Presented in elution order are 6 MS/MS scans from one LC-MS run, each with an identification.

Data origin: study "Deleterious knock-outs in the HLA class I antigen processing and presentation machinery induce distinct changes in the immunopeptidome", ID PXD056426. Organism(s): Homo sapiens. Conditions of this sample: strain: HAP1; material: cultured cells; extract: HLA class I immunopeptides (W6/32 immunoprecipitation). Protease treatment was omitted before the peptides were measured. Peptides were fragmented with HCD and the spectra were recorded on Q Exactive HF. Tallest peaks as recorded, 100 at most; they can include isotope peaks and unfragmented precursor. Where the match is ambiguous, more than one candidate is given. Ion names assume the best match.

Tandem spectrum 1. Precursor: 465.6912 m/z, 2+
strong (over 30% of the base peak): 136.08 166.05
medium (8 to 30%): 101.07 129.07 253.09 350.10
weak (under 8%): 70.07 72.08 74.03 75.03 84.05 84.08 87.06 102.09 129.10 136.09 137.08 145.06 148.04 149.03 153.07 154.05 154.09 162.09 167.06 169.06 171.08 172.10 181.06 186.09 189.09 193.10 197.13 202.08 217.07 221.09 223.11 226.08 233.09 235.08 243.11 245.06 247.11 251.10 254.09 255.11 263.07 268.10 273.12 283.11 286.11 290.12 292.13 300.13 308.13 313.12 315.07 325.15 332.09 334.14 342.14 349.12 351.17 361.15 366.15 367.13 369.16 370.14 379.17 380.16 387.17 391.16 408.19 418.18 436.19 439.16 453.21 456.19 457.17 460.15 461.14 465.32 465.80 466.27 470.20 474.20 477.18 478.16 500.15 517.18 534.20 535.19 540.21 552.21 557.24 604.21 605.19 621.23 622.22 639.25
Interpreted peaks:
166.05: y1
253.09: y2
367.13: y3
552.21: y5
639.25: y6
129.07: b2
292.13: b3
379.17: b4
436.19: b5
148.04: y1-H2O
189.09: y2-CH4SO
235.08: y2-H2O
349.12: y3-H2O
350.10: y3-NH3
477.18: y4-H2O
478.16: y4-NH3
534.20: y5-H2O
535.19: y5-NH3
621.23: y6-H2O
622.22: y6-NH3
361.15: b4-H2O
418.18: b5-H2O
101.07: a2
351.17: a4
408.19: a5
457.17: parent-NH3++
145.06: internal-SG
186.09: internal-GQ
193.10: internal-GY-CO
202.08: internal-NS
221.09: internal-GY
223.11: internal-YS-CO
233.09: internal-YS-H2O
243.11: internal-QN
251.10: internal-YS
255.11: internal-SGQ-H2O
273.12: internal-SGQ
290.12: internal-GYS-H2O
300.13: internal-GQN
308.13: internal-GYS
387.17: internal-SGQN
84.05: immonium Q-NH3
87.06: immonium N
136.08: immonium Y
137.08: immonium Y isotope
167.06: y1 isotope
254.09: y2 isotope
Candidates, best first:
1. AGYSGQNSM(+15.99): high, 99%
PTMs: oxidation on M9
Chemical formula: C36H55N11O16S
Bonds covered: 7 of 8
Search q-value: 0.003
Measured neutral mass: 929.368 Da
Order not shown by the fragments: A1-G2

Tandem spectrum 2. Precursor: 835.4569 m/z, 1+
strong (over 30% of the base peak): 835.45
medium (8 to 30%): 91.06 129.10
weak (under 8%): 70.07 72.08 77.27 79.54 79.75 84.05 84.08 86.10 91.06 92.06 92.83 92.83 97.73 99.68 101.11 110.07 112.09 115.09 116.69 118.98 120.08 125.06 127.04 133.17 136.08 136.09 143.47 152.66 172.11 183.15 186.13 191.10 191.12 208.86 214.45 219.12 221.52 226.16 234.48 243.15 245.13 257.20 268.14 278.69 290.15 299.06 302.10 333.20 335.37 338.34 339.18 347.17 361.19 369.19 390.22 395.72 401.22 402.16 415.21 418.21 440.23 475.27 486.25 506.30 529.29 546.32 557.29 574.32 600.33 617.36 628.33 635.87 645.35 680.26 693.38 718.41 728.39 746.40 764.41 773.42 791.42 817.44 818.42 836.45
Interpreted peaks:
191.10: y2
475.27: y5
693.38: y7
764.41: y8
290.15: b3
361.19: b4
418.21: b5
574.32: b6
645.35: b7
746.40: b8
401.22: y4-NH3
557.29: b6-NH3
628.33: b7-NH3
728.39: b8-H2O
115.09: a2
333.20: a4
390.22: a5
546.32: a6
617.36: a7
718.41: a8
817.44: parent-H2O
818.42: parent-NH3
835.45: parent
347.17: internal-AFAG
112.09: immonium R-NH3
120.08: immonium F
836.45: parent isotope
Candidates, best first:
1. AAFAGRATA: high, 99%
PTMs: none
Chemical formula: C36H58N12O11
Bonds covered: 8 of 8
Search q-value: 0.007
Measured neutral mass: 834.450 Da
Order not shown by the fragments: none

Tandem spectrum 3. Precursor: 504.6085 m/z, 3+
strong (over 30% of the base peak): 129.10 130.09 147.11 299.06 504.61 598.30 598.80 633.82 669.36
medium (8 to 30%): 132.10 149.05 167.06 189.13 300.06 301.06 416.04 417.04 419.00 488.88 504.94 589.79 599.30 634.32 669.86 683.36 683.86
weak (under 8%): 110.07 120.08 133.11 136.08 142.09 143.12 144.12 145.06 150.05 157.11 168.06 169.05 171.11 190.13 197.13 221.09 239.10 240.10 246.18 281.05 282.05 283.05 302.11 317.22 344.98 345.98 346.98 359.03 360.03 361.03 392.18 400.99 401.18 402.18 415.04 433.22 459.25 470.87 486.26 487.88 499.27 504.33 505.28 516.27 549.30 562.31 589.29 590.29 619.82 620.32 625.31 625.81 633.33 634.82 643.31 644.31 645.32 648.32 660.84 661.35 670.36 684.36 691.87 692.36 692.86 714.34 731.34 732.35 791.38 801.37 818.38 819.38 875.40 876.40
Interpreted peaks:
147.11: y1
246.18: y2
317.22: y3
433.22: b3
648.32: b5
459.25: b7++
598.30: b9++
633.82: b10++
683.36: b11++
129.10: y1-H2O
130.09: y1-NH3
669.36: y11-H2O++
589.29: b9-H2O++
589.79: b9-NH3++
625.31: b10-NH3++
620.32: a5
504.61: parent+++
143.12: internal-AV-CO
171.11: internal-AV
120.08: immonium F
136.08: immonium Y
144.12: internal-AV-CO isotope
504.94: parent+++ isotope
505.28: parent+++ 2nd isotope
590.29: b9-NH3++ isotope
598.80: b9++ isotope
599.30: b9++ 2nd isotope
625.81: b10-NH3++ isotope
634.32: b10++ isotope
634.82: b10++ 2nd isotope
669.86: y11-H2O++ isotope
670.36: y11-H2O++ 2nd isotope
683.86: b11++ isotope
684.36: b11++ 2nd isotope
Candidates, best first:
1. REFSQIRYDAVK: high, 99%
PTMs: none
Chemical formula: C67H106N20O20
Bonds covered: 6 of 11
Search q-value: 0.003
Measured neutral mass: 1510.804 Da
Order not shown by the fragments: R1-F3, S4-Q5, I6-R7, Y8-D9

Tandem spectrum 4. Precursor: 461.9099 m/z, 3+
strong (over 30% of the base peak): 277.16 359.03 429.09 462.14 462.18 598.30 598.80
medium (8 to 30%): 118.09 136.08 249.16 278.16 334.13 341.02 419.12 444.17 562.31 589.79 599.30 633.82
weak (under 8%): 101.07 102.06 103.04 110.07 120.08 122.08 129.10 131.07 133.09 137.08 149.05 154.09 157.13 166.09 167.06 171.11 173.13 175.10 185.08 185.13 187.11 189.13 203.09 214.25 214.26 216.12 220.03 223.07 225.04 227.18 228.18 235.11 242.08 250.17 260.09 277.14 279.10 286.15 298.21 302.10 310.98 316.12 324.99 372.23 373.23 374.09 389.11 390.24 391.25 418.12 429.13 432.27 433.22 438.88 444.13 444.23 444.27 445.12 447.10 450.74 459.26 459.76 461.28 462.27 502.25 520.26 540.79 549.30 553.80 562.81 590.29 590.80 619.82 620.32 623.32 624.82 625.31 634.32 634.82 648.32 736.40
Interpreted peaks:
118.09: y1
189.13: y2
623.32: y5
736.40: y6
286.15: b2
433.22: b3
520.26: b4
648.32: b5
459.26: b7++
540.79: b8++
598.30: b9++
633.82: b10++
171.11: y2-H2O
502.25: b4-H2O
450.74: b7-NH3++
589.79: b9-NH3++
624.82: b10-H2O++
620.32: a5
101.07: immonium Q
102.06: immonium E
120.08: immonium F
136.08: immonium Y
137.08: immonium Y isotope
459.76: b7++ isotope
590.29: b9-NH3++ isotope
590.80: b9-NH3++ 2nd isotope
598.80: b9++ isotope
599.30: b9++ 2nd isotope
625.31: b10-H2O++ isotope
634.32: b10++ isotope
634.82: b10++ 2nd isotope
Candidates, best first:
1. REFSQIRYDAV: high, 99%
PTMs: none
Chemical formula: C61H94N18O19
Bonds covered: 9 of 10
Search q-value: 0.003
Measured neutral mass: 1382.708 Da
Order not shown by the fragments: R1-E2

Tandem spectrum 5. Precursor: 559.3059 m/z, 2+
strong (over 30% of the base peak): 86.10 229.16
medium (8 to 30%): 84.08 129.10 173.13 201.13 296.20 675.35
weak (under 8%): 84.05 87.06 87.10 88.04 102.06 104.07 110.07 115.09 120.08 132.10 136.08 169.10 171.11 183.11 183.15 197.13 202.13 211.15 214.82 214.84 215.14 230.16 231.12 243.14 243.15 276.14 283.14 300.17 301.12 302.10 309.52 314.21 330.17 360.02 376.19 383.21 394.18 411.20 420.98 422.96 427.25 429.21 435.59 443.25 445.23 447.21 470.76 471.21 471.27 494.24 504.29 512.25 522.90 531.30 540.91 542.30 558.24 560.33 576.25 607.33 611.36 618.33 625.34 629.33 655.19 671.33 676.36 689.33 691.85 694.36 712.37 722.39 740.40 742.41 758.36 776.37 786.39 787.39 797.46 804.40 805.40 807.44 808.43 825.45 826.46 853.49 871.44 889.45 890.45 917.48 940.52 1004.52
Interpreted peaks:
132.10: y1
229.16: y2
376.19: y3
504.29: y4
618.33: y5
675.35: y6
804.40: y7
917.48: y8
1004.52: y9
201.13: b2
314.21: b3
443.25: b4
742.41: b7
889.45: b8
445.23: b8++
211.15: y2-H2O
611.36: y6-CH4SO
740.40: y7-CH4SO
786.39: y7-H2O
853.49: y8-CH4SO
940.52: y9-CH4SO
183.11: b2-H2O
296.20: b3-H2O
825.45: b8-CH4SO
871.44: b8-H2O
173.13: a2
215.14: internal-IE-CO
243.14: internal-IE
243.15: internal-NK
276.14: internal-KM(+15.99)
300.17: internal-GNK
301.12: internal-EGN
330.17: internal-SIE
429.21: internal-EGNK
447.21: internal-GNKM(+15.99)
84.05: immonium E-H2O
84.08: immonium K-NH3
86.10: immonium L/I
87.06: immonium N
102.06: immonium E
87.10: immonium L/I isotope
202.13: b2 isotope
230.16: y2 isotope
676.36: y6 isotope
787.39: y7-H2O isotope
805.40: y7 isotope
826.46: b8-CH4SO isotope
890.45: b8 isotope
Candidates, best first:
1. ISIEGNKM(+15.99)PL: high, 99%
PTMs: oxidation on M8
Chemical formula: C48H84N12O16S
Bonds covered: 9 of 9
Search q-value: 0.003
Measured neutral mass: 1116.597 Da
Order not shown by the fragments: none

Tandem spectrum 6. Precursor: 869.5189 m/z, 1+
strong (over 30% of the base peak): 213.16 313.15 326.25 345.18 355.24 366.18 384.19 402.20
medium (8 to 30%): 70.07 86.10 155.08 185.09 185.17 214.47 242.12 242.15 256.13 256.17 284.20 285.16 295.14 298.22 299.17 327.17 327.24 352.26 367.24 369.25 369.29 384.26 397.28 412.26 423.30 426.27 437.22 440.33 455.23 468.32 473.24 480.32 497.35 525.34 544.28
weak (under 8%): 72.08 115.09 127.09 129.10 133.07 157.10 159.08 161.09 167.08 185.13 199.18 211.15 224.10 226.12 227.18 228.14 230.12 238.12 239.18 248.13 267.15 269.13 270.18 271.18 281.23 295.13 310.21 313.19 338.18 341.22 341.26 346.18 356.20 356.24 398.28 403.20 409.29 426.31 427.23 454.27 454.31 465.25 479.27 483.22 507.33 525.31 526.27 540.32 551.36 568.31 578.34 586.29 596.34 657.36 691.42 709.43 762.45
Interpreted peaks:
161.09: y2
248.13: y3
345.18: y4
402.20: y5
473.24: y6
544.28: y7
657.36: y8
213.16: b2
326.25: b3
397.28: b4
468.32: b5
525.34: b6
709.43: b8
230.12: y3-H2O
327.17: y4-H2O
384.19: y5-H2O
455.23: y6-H2O
526.27: y7-H2O
507.33: b6-H2O
691.42: b8-H2O
762.45: b9-H2O
185.17: a2
369.29: a4
440.33: a5
497.35: a6
127.09: internal-GP-CO
155.08: internal-GP
157.10: internal-PS-CO
159.08: internal-SA
167.08: internal-PS-H2O
185.09: internal-PS
185.13: internal-LA
199.18: internal-LL-CO
224.10: internal-GPS-H2O
226.12: internal-AGP
227.18: internal-LL
238.12: internal-PSA-H2O
242.12: internal-GPS
256.13: internal-PSA
256.17: internal-LAA
298.22: internal-LLA
313.15: internal-AGPS
313.19: internal-LAAG
369.25: internal-LLAA
70.07: immonium P
72.08: immonium V
86.10: immonium L/I
346.18: y4 isotope
398.28: b4 isotope
403.20: y5 isotope
Candidates, best first:
1. VLLAAGPSAA: high, 99%
PTMs: none
Chemical formula: C39H68N10O12
Bonds covered: 7 of 9
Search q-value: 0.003
Measured neutral mass: 868.512 Da
Order not shown by the fragments: V1-L2